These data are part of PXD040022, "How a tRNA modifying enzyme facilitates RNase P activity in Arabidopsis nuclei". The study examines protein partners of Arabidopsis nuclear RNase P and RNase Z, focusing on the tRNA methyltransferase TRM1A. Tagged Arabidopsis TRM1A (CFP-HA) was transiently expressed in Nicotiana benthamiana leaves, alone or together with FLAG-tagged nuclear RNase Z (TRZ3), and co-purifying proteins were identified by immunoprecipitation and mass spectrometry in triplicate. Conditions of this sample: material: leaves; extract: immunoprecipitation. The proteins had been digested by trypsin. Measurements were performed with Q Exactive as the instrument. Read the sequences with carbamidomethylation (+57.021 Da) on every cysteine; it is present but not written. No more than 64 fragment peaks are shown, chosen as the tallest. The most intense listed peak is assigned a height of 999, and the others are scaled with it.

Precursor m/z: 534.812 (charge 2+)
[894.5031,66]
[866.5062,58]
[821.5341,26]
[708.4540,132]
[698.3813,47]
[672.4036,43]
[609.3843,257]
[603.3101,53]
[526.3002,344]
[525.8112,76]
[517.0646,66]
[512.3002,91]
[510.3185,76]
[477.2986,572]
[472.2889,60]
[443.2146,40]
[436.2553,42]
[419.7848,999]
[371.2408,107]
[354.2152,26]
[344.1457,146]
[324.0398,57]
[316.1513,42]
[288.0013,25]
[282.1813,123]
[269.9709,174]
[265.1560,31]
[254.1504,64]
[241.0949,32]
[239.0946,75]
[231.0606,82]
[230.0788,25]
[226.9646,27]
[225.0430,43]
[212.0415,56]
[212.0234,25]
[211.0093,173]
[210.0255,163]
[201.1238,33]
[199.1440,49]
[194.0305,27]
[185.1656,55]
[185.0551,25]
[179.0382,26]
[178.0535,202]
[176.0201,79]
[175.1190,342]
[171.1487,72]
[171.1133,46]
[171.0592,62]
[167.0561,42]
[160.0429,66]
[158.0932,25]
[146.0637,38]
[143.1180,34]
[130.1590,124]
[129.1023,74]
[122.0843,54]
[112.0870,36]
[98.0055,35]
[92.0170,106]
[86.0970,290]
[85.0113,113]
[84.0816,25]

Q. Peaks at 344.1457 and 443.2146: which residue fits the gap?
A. Between the peaks lies a gap of 99.0689, matching valine (V), for which the residue mass is 99.0684.

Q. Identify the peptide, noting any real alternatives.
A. N(deam)DLVVRPVR, confident

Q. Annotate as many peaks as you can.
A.
mz,ion
86.0970,Imm-L/I
112.0870,Imm-R-NH3
158.0932,y1-NH3
171.1487,VV-CO internal
175.1190,y1
199.1440,VV internal
231.0606,b2
316.1513,a3
344.1457,b3
354.2152,y3-NH3
371.2408,y3
419.7848,y7++
443.2146,b4
477.2986,y8++
510.3185,y4-NH3
525.8112,p-H2O++
526.3002,p-NH3++
609.3843,y5-NH3
698.3813,b6
708.4540,y6-NH3
821.5341,y7-NH3
866.5062,a8
894.5031,b8

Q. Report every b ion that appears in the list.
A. b2, b3, b4, b6 and b8.

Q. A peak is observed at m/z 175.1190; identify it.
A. mz=175.1190; ion=y1; description=the last residue (R), charge 1+